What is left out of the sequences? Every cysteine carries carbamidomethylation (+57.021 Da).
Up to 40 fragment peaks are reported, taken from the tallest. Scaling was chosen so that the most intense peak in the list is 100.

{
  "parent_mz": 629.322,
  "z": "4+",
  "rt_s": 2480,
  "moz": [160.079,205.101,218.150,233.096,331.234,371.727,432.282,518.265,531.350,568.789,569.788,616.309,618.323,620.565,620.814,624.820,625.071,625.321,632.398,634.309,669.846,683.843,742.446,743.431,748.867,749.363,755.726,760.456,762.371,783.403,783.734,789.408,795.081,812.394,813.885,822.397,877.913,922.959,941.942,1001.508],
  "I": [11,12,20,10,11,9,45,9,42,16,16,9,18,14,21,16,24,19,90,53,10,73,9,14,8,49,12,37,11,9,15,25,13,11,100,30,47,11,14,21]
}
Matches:
1. MTDVDRVAIHEVMEQQTVTIAK - 99%
Monoisotopic mass: 2513.2618 Da
Cleavages seen: 14 of 21
Protein match: DNA replication licensing factor MCM3 (MCM3, P24279)
Position in protein: 478-499
Taxon: Saccharomyces cerevisiae
Neutral mass: 2513.259 Da
Order taken from the database: D3-I9, A21-K22
Fragment annotation: {"218.150": "y2 +AK", "331.234": "y3 +I", "432.282": "y4 +T", "531.350": "y5 +V", "632.398": "y6 +T", "760.456": "y7 +Q", "795.081": "y21^3+", "233.096": "b2 +MT", "1001.508": "b9", "569.788": "b10^2+ +H", "634.309": "b11^2+ +E", "683.843": "b12^2+ +V", "749.363": "b13^2+ +M", "813.885": "b14^2+ +E", "877.913": "b15^2+ +Q", "941.942": "b16^2+ +Q", "742.446": "y7-H2O", "743.431": "y7-NH3", "371.727": "y7-H2O^2+", "205.101": "a2", "624.820": "parent-H2O^4+", "625.071": "parent-NH3^4+", "625.321": "parent-NH3^4+ isotope"}

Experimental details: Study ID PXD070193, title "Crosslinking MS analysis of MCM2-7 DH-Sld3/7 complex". Taxonomy: Saccharomyces cerevisiae. Conditions of this sample: run type: fraction series; material: purified MCM2-7 double hexamer-Sld3/Sld7 protein complex; treatment: BS3 crosslinking; dose: 5 mM BS3; extract: tryptic peptides, size exclusion enriched crosslinked peptides; fraction: SEC fraction 7. Peptides were generated by digestion with trypsin. What were the spectra measured on? Orbitrap Fusion Lumos.